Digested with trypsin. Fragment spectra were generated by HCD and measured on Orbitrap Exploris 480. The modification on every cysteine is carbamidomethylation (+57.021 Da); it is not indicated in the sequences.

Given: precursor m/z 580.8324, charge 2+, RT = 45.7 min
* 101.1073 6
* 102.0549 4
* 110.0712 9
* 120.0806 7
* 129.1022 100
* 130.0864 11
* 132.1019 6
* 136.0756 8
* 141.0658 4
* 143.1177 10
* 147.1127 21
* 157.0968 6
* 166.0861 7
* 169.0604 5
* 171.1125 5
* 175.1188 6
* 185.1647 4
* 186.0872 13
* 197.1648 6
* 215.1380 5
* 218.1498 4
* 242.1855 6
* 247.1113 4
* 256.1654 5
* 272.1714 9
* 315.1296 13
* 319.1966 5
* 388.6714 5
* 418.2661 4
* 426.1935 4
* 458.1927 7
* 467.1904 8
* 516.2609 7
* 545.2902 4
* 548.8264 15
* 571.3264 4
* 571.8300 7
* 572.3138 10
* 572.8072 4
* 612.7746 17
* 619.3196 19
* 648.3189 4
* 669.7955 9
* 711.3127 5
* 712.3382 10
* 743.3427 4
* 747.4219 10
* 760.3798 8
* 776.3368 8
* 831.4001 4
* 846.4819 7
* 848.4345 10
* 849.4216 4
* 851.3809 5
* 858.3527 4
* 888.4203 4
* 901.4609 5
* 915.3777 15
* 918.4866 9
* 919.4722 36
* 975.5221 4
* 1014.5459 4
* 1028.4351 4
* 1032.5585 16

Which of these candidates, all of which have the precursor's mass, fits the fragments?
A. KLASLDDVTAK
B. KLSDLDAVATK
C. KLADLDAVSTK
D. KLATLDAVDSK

A; KLASLDDVTAK. How many b and y ions does each candidate match? 10 for A, 7 for B, 6 for C and 6 for D.

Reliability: very high
Ion assignments:
a1: 101.1073
y1-H2O: 129.1022
y1-NH3: 130.0864
y1: 147.1127
y2: 218.1498
b2: 242.1855
y3: 319.1966
y4: 418.2661
y5-NH3: 516.2609
parent-H2O++: 571.8300
parent-NH3++: 572.3138
y6: 648.3189
y8: 848.4345
y9-H2O: 901.4609
y9: 919.4722
b10: 1014.5459
y10: 1032.5585